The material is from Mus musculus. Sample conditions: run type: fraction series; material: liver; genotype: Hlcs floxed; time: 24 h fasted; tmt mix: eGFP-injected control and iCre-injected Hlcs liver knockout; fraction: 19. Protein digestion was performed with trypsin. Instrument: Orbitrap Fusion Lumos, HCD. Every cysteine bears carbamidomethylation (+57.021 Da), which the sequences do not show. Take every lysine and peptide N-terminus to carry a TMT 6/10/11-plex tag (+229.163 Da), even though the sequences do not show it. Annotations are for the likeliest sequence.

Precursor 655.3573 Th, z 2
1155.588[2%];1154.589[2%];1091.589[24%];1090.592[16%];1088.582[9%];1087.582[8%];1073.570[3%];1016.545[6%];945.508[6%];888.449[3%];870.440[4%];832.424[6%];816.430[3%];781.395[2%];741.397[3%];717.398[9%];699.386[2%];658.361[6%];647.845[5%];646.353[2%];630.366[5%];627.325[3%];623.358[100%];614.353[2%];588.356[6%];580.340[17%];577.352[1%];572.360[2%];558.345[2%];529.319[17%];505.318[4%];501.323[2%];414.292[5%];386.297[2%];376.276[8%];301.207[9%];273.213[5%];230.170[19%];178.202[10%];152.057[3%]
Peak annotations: y1 (376.276), y2 (505.318), y4 (781.395), b1 (301.207), b2 (414.292), b3 (529.319), b4 (658.361), y3-CH4SO (588.356), y4-CH4SO (717.398), y5-CH4SO (832.424), y6-CH4SO (945.508), b5-CH4SO (741.397), b6-CH4SO (870.440), a1 (273.213), a2 (386.297), a3 (501.323), a4 (630.366), parent-CH4SO++ (623.358), parent-H2O++ (646.353), tag ion (230.170)
Putative IDs:
- ALDEM(+15.99)EK (99%)
Modified residues: oxidation on M5 | Calculated monoisotopic mass: 1308.7001 Da | Matched intensity: 64% | Bond coverage: 6 of 6 | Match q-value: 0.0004 | Source protein: Paraspeckle component 1 (Pspc1, Q8R326) | Precursor neutral mass: 1308.700 Da